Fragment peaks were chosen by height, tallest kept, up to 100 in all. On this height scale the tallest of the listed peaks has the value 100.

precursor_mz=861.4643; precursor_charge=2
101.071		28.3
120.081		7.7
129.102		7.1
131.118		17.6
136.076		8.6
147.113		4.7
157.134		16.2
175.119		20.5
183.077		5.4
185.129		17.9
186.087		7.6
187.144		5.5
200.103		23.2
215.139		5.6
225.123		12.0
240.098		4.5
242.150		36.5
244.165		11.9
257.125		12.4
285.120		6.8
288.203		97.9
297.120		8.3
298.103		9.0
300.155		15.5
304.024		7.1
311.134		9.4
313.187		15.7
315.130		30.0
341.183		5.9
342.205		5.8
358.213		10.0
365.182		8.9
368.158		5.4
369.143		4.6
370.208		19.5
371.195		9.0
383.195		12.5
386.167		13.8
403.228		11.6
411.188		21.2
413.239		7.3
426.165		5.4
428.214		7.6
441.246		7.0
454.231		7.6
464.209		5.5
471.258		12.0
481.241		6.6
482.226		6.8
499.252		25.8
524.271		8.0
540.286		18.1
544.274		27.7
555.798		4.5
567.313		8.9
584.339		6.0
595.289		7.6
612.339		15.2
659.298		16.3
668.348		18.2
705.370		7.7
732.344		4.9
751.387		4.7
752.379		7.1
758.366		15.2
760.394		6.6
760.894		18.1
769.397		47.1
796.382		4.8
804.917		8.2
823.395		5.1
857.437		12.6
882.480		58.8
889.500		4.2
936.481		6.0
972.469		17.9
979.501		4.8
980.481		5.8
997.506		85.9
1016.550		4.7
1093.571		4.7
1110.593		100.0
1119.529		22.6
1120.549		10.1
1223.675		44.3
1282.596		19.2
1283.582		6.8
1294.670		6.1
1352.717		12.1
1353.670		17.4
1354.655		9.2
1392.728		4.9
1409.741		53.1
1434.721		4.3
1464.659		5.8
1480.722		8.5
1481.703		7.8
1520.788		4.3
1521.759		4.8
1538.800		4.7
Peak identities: y1 +R (175.119), y2 +I (288.203), y3 +D (403.228), y4 +H (540.286), y5 +Q (668.348), y6 +T (769.397), y7 +L (882.480), y8 +D (997.506), y9 +L (1110.593), y9 2+ (555.798), y10 +I (1223.675), y11 +E (1352.717), y12 +G (1409.741), y12 2+ (705.370), y14 2+ +AQ (804.917), b2 +IA (185.129), b3 +Q (313.187), b4 +G (370.208), b5 +E (499.252), b6 +I (612.339), b13 (1434.721), y6-H2O (751.387), y8-H2O (979.501), y8-NH3 (980.481), y9-NH3 (1093.571), y13-H2O 2+ (760.394), y13-NH3 2+ (760.894), b5-H2O (481.241), b5-NH3 (482.226), a2 (157.134), a5 (471.258), a6 (584.339), int QG (186.087), int LT-CO (187.144), int AQ (200.103), int LT (215.139), int AQG (257.125), int QGE-H2O (297.120), int GEI (300.155), int QGE (315.130), int ILD (342.205), int AQGE (386.167), int GEIL (413.239), int QGEI (428.214), immonium Q (101.071)
Putative peptide: IAQGEILDLTQHDIR, high
Mods: none
Chemical formula: C74H124N22O25
Calculated mass: 1720.9108 Da
Precursor error: +1.9 ppm
Intensity explained: 64%
Bond coverage: 14 of 14
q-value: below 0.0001
Neutral mass: 1720.914 Da
Order not fixed by the main ion series: none

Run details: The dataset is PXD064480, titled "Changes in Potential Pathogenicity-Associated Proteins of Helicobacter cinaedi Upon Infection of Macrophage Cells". The origin of the sample is Helicobacter cinaedi CCUG 18818 = ATCC BAA-847. Recorded for this sample: strain: ATCC BAA-847. Peptides were produced with trypsin as the protease. Data were collected on Q Exactive HF.